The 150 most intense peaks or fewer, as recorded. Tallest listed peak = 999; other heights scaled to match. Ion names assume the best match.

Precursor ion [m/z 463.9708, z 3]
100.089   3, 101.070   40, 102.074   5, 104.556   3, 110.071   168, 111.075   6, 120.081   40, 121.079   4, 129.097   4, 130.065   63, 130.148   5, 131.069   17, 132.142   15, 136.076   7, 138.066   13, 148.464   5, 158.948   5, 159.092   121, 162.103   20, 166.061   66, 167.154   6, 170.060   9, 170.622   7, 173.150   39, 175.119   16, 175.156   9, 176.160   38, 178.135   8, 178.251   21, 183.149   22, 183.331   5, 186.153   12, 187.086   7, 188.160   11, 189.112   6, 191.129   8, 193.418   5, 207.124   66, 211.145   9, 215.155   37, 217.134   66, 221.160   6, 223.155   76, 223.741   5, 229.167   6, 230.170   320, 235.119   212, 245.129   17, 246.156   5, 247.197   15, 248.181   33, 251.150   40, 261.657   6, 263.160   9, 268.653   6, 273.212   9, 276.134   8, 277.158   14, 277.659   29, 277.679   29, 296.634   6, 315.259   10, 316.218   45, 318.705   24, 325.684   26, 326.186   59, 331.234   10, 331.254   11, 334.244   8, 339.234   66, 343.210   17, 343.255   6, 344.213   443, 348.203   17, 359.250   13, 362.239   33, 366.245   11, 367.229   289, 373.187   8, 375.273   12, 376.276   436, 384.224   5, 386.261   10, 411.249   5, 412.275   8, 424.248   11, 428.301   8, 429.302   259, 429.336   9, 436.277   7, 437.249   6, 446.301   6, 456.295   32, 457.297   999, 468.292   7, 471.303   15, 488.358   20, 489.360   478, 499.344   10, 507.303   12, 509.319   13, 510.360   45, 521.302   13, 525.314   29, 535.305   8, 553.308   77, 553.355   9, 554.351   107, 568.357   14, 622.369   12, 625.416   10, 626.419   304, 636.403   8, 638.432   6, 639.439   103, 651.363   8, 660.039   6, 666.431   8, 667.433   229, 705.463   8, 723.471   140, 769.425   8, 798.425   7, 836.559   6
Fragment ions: [(376.28, "y1 +K[+229.1629]"), (489.36, "y2 +I"), (626.42, "y3 +H"), (723.47, "y4 +P"), (362.24, "y4^2"), (836.56, "y5 +I"), (344.21, "b1 +[+229.1629]-N"), (457.30, "b2 +I"), (554.35, "b3 +P"), (667.43, "b4 +I"), (359.25, "y1-NH3"), (705.46, "y4-H2O"), (316.22, "a1"), (429.30, "a2"), (639.44, "a4"), (183.15, "internal-IP-CO"), (207.12, "internal-PH-CO"), (211.15, "internal-IP"), (223.16, "internal-HI-CO"), (235.12, "internal-PH"), (251.15, "internal-HI"), (348.20, "internal-IPH"), (110.07, "H immonium"), (230.17, "whole tag"), (130.15, "reporter ion"), (111.08, "H immonium+i")]
Sequences that fit: {"[+229.1629]-NIPIPHIK[+229.1629]": "99%"}
PTMs: a TMT 6/10/11-plex tag on the N-terminus and a TMT 6/10/11-plex tag on K8
Matched intensity: 70%
Backbone bonds with an ion: 7 of 7
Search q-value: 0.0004
Taxon: Homo sapiens

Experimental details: The sample was prepared from Homo sapiens. Recorded for this sample: material: secretome (cell culture supernatant). The peptides result from digestion with trypsin. The mass spectrometer was Q Exactive.